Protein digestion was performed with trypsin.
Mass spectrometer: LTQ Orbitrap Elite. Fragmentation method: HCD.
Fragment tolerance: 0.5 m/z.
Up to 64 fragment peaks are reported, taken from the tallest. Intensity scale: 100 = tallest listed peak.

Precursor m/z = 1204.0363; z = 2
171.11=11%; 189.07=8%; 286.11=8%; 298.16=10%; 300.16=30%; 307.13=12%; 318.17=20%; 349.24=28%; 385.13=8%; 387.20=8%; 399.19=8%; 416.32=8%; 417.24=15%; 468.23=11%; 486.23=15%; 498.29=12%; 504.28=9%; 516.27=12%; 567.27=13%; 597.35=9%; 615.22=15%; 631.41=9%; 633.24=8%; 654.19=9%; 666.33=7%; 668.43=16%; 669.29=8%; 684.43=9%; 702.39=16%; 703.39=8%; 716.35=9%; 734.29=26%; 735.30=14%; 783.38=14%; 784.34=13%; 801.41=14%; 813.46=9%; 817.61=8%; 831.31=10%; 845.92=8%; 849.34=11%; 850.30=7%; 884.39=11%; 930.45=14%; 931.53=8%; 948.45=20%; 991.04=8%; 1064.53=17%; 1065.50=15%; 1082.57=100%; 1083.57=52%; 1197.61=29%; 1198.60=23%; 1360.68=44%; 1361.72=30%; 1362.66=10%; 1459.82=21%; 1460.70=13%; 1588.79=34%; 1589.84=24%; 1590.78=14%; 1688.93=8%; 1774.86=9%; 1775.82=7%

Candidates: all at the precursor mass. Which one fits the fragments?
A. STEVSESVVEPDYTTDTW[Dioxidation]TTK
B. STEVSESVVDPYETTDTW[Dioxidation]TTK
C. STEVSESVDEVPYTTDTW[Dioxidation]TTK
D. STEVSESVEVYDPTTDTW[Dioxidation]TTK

Selected: D, STEVSESVEVYDPTTDTW[Dioxidation]TTK. Totals of matched b and y ions: 13 for A, 12 for B, 12 for C and 17 for D.

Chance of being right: 90%
Peaks accounted for: 1082.57 y9+, 1083.57 y9+ isotope, 1360.68 y11+, 1588.79 y13+, 1361.72 y11+ isotope, 300.16 b3-H2O+, 1197.61 y10+, 349.24 y3+, 1589.84 y13+ isotope, 1198.60 y10+ isotope, 1459.82 y12+, 948.45 b9+, 318.17 b3+, 1064.53 y9-H2O+, 668.43 y5+, 702.39 b7-H2O+, 615.22 b6-H2O+, 486.23 b5-H2O+, 417.24 b4+, 930.45 b9-H2O+, 783.38 y6+, 801.41 b8-H2O+, 567.27 y4+, 1460.70 y12+ isotope, 171.11 b2-H2O+, 884.39 y7+, 1774.86 y15+, 504.28 b5+, 633.24 b6+, 399.19 b4-H2O+, 669.29 y5+ isotope, 931.53 b9-H2O+ isotope, 189.07 b2+, 1775.82 y15+ isotope